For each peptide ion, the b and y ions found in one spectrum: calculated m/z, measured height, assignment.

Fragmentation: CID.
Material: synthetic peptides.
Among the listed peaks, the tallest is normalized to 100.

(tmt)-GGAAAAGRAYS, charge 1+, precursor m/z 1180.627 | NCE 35
1075.585|100 = b10
912.521|33 = b9
894.443|11 = y10
841.484|53 = b8
837.421|8 = y9
766.384|5 = y8
695.347|6 = y7
685.383|20 = b7
628.362|45 = b6
624.310|4 = y6
557.324|50 = b5
553.273|4 = y5
496.251|2 = y4
486.287|29 = b4
415.250|19 = b3
344.213|5 = b2

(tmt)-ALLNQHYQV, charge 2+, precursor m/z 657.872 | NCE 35
1069.599|16 = b7
1014.537|2 = y8
906.536|33 = b6
901.453|1 = y7
788.369|2 = y6
769.477|43 = b5
641.418|10 = b4
599.333|100 = b8^2
546.267|8 = y4
535.303|84 = b7^2
527.375|9 = b3
453.772|84 = b6^2
414.291|5 = b2
409.208|5 = y3
301.207|5 = b1
273.637|1 = y4^2
246.145|2 = y2

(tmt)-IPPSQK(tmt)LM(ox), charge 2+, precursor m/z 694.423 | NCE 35
1222.792|2 = b7
1045.591|100 = y7
948.539|4 = y6
851.486|2 = y5
636.395|3 = y3
611.900|44 = b7^2
555.358|6 = b6^2
523.299|78 = y7^2
474.773|4 = y6^2
440.307|3 = b2
426.247|2 = y5^2
343.254|57 = b1

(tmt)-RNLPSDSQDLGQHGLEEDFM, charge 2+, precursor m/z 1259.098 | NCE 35
1904.797|6 = y17
1677.851|9 = b13
1605.685|30 = y14
1540.792|14 = b12
1412.733|6 = b11
1390.594|4 = y12
1355.712|10 = b10
1275.567|17 = y11
1242.628|29 = b9
1184.572|10 = b19^2
1162.483|11 = y10
1127.601|10 = b8
1111.038|100 = b18^2
1066.465|1 = y19^2
1053.524|16 = b17^2
999.542|3 = b7
989.003|10 = b16^2
977.403|13 = y8
924.482|11 = b15^2
912.510|89 = b6
867.940|11 = b14^2
840.344|4 = y7
839.429|9 = b13^2
797.483|1 = b5
770.899|3 = b12^2
613.398|7 = b3
500.314|4 = b2
386.271|1 = b1

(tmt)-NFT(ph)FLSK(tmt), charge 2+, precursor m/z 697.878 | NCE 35
1051.543|4 = y6
932.448|13 = b5
904.474|7 = y5
819.364|2 = b4
723.460|100 = y4
672.296|3 = b3
576.392|17 = y3
491.282|11 = b2
463.308|31 = y2
376.276|10 = y1
344.213|7 = b1

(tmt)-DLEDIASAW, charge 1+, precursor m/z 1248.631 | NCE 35
1044.541|17 = b8
973.504|23 = b7
904.441|1 = y8
886.472|40 = b6
815.435|43 = b5
702.351|100 = b4
587.324|14 = b3
458.281|7 = b2

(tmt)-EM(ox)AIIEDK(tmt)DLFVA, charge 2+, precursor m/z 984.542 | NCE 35
1609.871|2 = y12
1462.835|4 = y11
1391.798|4 = y10
1278.714|15 = y9
1165.630|9 = y8
1047.523|30 = b7
1036.588|11 = y7
940.018|55 = b12^2
932.496|13 = b6
921.561|49 = y6
890.484|100 = b11^2
816.950|15 = b10^2
803.453|9 = b5
760.408|49 = b9^2
702.894|4 = b8^2
690.369|13 = b4
577.285|6 = b3
506.248|2 = b2
359.213|6 = b1

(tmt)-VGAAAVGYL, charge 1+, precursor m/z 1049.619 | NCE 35
918.525|94 = b8
755.461|62 = b7
698.440|89 = b6
599.371|100 = b5
528.334|60 = b4
457.297|32 = b3
386.260|11 = b2
329.239|6 = b1

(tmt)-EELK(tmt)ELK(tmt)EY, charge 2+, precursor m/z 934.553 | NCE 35
1509.893|5 = y8
1380.850|9 = y7
1267.766|9 = y6
1200.724|12 = b6
1087.640|27 = b5
958.597|12 = b4
910.508|15 = y5
844.016|100 = b8^2
781.466|23 = y4
779.495|57 = b7^2
755.450|20 = y8^2
690.929|14 = y7^2
668.382|12 = y3
634.387|3 = y6^2
601.339|6 = b3
600.866|6 = b6^2
544.324|3 = b5^2
488.255|12 = b2
479.802|1 = b4^2
359.213|5 = b1

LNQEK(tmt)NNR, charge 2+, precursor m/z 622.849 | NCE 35
1070.579|31 = b7
1017.564|11 = y6
956.536|8 = b6
889.505|6 = y5
842.493|13 = b5
760.463|12 = y4
566.307|36 = y7^2
535.793|11 = b7^2
509.286|31 = y6^2
485.235|4 = b4
478.772|6 = b6^2
445.256|9 = y5^2
421.750|2 = b5^2
403.205|7 = y3
380.735|100 = y4^2
356.193|4 = b3
289.162|4 = y2
228.134|4 = b2